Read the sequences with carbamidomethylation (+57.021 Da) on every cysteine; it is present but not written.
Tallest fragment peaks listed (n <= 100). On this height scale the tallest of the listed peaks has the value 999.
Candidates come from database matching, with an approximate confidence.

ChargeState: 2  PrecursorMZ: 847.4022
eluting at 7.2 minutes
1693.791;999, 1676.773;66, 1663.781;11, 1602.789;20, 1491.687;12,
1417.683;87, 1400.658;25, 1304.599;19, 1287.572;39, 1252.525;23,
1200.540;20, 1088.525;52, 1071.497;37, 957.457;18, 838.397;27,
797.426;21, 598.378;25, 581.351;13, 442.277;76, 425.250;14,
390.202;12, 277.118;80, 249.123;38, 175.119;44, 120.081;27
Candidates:
1) FELSENCSERPGLR | fairly confident, 90%
Mods: only the fixed ones; Chemical formula: C70H112N22O25S; Calculated monoisotopic mass: 1692.7890 Da; Precursor mass error: +0.5 ppm; Matched intensity: 94%; Bond coverage: 6 of 13; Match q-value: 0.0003; Residues the ladder does not order: F1-E2, S4-E5, N6-E9, P11-L13
Interpreted peaks: 1693.791 = precursor | 1417.683 = y12 | 277.118 = b2 | 442.277 = y4 | 1088.525 = y9 | 175.119 = y1 | 1287.572 = y11-NH3 | 249.123 = a2 | 1071.497 = y9-NH3 | 838.397 = precursor-H2O++ | 120.081 = imm F | 1400.658 = y12-NH3 | 598.378 = y5 | 1252.525 = b10 | 797.426 = y7-NH3 | 1200.540 = y10-NH3 | 1304.599 = y11 | 957.457 = y8-NH3 | 425.250 = y4-NH3 | 581.351 = y5-NH3 | 390.202 = b3

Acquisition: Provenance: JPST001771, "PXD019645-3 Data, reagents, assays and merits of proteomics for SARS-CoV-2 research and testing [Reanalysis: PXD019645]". The sample: material: cells. The protease here was trypsin. Mass spectrometer: Orbitrap Fusion Lumos.